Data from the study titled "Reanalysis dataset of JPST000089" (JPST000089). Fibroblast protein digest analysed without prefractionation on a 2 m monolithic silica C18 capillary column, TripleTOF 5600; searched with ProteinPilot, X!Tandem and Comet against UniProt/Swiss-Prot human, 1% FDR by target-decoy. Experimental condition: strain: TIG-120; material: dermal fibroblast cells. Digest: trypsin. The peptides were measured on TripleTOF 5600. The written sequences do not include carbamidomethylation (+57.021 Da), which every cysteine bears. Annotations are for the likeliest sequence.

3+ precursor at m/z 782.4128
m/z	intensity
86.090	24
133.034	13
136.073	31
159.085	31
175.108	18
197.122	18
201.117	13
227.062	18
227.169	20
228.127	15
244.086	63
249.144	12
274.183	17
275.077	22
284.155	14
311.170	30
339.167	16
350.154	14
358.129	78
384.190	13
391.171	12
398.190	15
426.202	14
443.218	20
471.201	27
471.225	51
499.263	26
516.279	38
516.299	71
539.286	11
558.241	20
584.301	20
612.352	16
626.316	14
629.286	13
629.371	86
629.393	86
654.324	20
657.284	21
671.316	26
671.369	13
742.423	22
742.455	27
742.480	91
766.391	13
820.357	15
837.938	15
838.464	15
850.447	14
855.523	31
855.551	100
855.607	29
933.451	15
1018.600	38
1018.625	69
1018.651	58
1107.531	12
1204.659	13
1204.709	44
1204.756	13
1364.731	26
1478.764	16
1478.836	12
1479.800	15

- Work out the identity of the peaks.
  * 136.07 = imm Y
* 274.18 = y2+
* 311.17 = internal PVN
* 358.13 = b3+
* 471.20 = internal PVNC
* 471.23 = b4+
* 499.26 = y4-NH3+
* 516.28 = y4+
* 584.30 = b5+
* 612.35 = y5-NH3+
* 629.37 = y5+
* 742.46 = y6+
* 837.94 = y13++
* 850.45 = b8-NH3+
* 855.55 = y7+
* 1018.60 = y8+
* 1364.73 = y10+
* 1478.76 = y11+

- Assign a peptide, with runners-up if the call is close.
  DQNLLSPVNCWYLLLNQVR
Certainty: 0.99